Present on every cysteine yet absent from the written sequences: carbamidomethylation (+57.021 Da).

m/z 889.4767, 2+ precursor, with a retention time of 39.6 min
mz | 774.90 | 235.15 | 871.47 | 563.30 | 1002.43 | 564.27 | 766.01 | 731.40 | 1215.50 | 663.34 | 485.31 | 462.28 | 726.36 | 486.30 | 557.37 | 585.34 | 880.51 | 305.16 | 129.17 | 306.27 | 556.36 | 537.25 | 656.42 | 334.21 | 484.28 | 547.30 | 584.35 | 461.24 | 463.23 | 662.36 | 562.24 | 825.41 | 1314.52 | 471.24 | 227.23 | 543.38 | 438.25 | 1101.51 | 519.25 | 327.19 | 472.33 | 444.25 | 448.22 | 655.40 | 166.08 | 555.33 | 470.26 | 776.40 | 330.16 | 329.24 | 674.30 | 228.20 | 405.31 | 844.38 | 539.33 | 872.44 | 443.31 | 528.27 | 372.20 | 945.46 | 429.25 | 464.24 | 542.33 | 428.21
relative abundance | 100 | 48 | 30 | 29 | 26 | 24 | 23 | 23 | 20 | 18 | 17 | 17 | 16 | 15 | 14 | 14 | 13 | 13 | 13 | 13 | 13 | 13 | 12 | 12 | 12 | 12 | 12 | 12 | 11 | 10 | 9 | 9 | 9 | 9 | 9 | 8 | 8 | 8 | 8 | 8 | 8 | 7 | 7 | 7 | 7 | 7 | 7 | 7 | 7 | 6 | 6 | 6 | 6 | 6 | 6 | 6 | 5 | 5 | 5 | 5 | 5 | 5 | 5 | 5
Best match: not identified
Neutral mass: 1776.939 Da

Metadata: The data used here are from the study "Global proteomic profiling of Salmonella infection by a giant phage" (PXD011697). Sample organism: Salmonella phage SPN3US. Sample details: material: cells; medium: M9CA medium with glucose. The proteins had been digested by trypsin. Instrument for these spectra: Orbitrap Fusion Lumos. The fragment scans are low resolution (about ±0.5 m/z).